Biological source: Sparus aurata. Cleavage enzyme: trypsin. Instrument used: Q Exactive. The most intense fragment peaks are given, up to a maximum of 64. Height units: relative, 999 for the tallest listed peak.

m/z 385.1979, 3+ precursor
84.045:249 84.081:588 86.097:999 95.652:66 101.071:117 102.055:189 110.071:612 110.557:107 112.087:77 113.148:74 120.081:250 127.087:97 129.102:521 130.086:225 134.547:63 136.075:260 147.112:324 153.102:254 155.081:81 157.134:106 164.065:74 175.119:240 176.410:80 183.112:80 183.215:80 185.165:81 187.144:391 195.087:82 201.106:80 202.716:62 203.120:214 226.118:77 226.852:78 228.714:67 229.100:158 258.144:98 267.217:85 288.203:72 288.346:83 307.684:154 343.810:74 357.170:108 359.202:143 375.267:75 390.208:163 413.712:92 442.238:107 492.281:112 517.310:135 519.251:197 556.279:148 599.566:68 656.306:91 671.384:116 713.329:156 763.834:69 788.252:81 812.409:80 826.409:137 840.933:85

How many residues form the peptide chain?
Its length is 11 residues.

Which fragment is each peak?
84.05 is imm. E-H2O; 86.10 is imm. L/I; 102.06 is imm. E; 110.07 is imm. H; 112.09 is imm. R-NH3; 175.12 is y1; 201.11 is a2; 229.10 is b2; 357.17 is y7++; 390.21 is y4; 413.71 is y8++; 519.25 is y5; 656.31 is y6; 713.33 is y7; 826.41 is y8

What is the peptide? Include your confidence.
1. PMVLGHEASGR (prob. 0.99)

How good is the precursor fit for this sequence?
Calc. m/z 385.1976, error +0.8 ppm.

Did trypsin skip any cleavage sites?
No, none.

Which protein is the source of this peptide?
Sorbitol dehydrogenase (SORD, A0A671VAM2), residues 61 to 71.

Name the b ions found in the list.
b2.